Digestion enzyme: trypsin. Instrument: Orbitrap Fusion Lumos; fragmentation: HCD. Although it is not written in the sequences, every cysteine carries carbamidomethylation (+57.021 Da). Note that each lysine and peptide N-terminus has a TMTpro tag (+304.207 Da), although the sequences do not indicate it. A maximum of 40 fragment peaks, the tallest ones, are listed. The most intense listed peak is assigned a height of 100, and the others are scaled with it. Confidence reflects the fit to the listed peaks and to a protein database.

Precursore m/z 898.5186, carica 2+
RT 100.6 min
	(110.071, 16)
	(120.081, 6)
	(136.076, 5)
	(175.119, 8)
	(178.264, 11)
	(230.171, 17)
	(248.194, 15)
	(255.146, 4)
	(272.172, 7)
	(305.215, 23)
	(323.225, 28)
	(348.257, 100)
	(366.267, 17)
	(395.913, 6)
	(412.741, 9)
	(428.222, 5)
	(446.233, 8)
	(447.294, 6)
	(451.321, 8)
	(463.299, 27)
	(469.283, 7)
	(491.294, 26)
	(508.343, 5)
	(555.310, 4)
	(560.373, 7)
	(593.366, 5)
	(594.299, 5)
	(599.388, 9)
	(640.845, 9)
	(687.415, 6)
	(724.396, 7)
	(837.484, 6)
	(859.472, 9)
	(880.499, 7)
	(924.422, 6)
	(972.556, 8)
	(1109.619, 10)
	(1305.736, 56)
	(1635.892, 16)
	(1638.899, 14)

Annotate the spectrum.
y1 +R at 175.119; y2 +P at 272.172; y5 +TLL at 599.388; y7 +ME at 859.472; y8 +L at 972.556; y9 +H at 1109.619; y9++ at 555.310; y11 +PV at 1305.736; b1 +W at 491.294; b3 +PV at 687.415; y2-NH3 at 255.146; b8-H2O++ at 640.845; a1 at 463.299; H immonium at 110.071; cleaved tag at 305.215

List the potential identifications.
WPVHLMETLLPR
Assignment confidence: confident, 99%

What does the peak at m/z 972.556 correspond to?
For m/z 972.556, the assignment is y8: the last 8 residues (LMETLLPR), charge 1+.

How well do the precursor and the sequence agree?
Calculated m/z: 898.5142; error: +4.8 ppm.

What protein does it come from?
Glycogen phosphorylase, muscle form (Pygm, Q9WUB3), residues 388 to 399.